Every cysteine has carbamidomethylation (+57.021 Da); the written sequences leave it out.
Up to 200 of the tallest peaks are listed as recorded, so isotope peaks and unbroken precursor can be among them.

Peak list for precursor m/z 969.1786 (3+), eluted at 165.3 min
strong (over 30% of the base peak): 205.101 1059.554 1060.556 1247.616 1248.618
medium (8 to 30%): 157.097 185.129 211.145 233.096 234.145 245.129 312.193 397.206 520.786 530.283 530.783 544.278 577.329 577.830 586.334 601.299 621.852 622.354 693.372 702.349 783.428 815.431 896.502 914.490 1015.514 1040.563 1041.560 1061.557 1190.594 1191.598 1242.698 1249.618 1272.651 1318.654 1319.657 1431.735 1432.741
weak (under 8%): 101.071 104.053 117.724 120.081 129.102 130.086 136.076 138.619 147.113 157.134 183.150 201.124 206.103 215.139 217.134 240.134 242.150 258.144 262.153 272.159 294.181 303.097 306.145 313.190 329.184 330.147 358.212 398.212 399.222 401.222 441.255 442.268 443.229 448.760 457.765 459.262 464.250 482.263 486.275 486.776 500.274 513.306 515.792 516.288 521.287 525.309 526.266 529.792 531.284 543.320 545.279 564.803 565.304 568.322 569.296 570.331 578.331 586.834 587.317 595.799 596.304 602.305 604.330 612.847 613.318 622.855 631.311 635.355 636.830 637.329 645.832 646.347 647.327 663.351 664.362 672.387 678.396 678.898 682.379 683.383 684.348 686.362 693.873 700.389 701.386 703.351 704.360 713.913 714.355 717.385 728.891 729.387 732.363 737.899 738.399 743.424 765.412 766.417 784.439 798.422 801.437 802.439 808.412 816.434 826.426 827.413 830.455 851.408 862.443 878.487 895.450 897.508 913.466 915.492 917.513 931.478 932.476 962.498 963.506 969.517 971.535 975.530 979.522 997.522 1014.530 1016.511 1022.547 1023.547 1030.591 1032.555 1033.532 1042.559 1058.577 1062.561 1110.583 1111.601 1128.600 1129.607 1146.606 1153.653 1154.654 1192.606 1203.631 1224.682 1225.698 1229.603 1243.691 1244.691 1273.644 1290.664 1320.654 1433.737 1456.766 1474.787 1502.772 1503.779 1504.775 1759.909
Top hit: TMPLTSTSLTIGSLALAGMPFLTGFYSK (confidence 0.99)
Calculated monoisotopic mass: 2904.5017 Da
Mass error: +4.2 ppm
Share of listed intensity explained: 62%
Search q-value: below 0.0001
Species: Homo sapiens
Observed mass: 2904.514 Da
Annotated peaks: 104.05 imm M; 120.08 imm F; 129.10 y(1)-H2O; 130.09 y(1)-NH3; 136.08 imm Y; 147.11 y(1); 157.13 int LA-CO; 183.15 int PL-CO; 185.13 int LA; 201.12 int SL; 205.10 a(2); 206.10 a(2) isotope; 211.15 int PL; 215.14 int LT; 217.13 int PF-CO; 233.10 b(2); 234.15 y(2); 240.13 int IGS-H2O; 242.15 int LAG; 245.13 int PF; 258.14 int IGS; 272.16 int TIG; 294.18 int PLT-H2O; 306.15 int TGF; 312.19 int PLT; 313.19 int ALAG; 329.18 int GSLA; 330.15 b(3); 358.21 int PFL; 397.21 y(3); 398.21 y(3) isotope; 399.22 int PLTS; 443.23 b(4); 459.26 int PFLT; 500.27 int PLTST; 516.29 a(5); 526.27 b(5)-H2O; 530.28 y(9)^2; 530.78 y(9)^2 isotope; 531.28 y(9)^2 2nd isotope; 544.28 b(5); 545.28 b(5) isotope; 595.80 y(10)^2; 596.30 y(10)^2 isotope; 601.30 y(5); 602.31 y(5) isotope; 631.31 b(6); 663.35 int PFLTGF; 702.35 y(6); 703.35 y(6) isotope; 704.36 y(6) 2nd isotope; 714.36 b(7)-H2O; 732.36 b(7); 815.43 y(7); 816.43 y(7) isotope; 932.48 b(9); 962.50 y(8); 963.51 y(8) isotope; 1015.51 b(10)-H2O; 1016.51 b(10)-H2O isotope; 1033.53 b(10); 1059.55 y(9); 1060.56 y(9) isotope; 1061.56 y(9) 2nd isotope; 1062.56 y(9) 3rd isotope; 1128.60 b(11)-H2O; 1129.61 b(11)-H2O isotope; 1146.61 b(11); 1190.59 y(10); 1191.60 y(10) isotope; 1192.61 y(10) 2nd isotope; 1203.63 b(12); 1229.60 y(11)-H2O; 1247.62 y(11); 1248.62 y(11) isotope; 1249.62 y(11) 2nd isotope; 1272.65 b(13)-H2O; 1273.64 b(13)-H2O isotope; 1290.66 b(13); 1318.65 y(12); 1319.66 y(12) isotope; 1320.65 y(12) 2nd isotope; 1431.74 y(13); 1432.74 y(13) isotope; 1433.74 y(13) 2nd isotope; 1456.77 b(15)-H2O; 1474.79 b(15); 1502.77 y(14); 1503.78 y(14) isotope; 1504.78 y(14) 2nd isotope; 1759.91 y(17)

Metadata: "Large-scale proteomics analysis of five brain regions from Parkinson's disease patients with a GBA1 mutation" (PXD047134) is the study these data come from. Organism of origin: Homo sapiens. Non-targeted proteomics of post-mortem brain tissue from Parkinson's disease patients with a GBA1 mutation, idiopathic Parkinson's disease patients and matched controls. The study asks how protein levels and pathways differ between these groups across five brain regions. Sample conditions: material: brain tissue; clinical group: idiopathic Parkinson's disease. The proteins had been digested by trypsin. Recorded with HCD fragmentation (instrument: Q Exactive HF).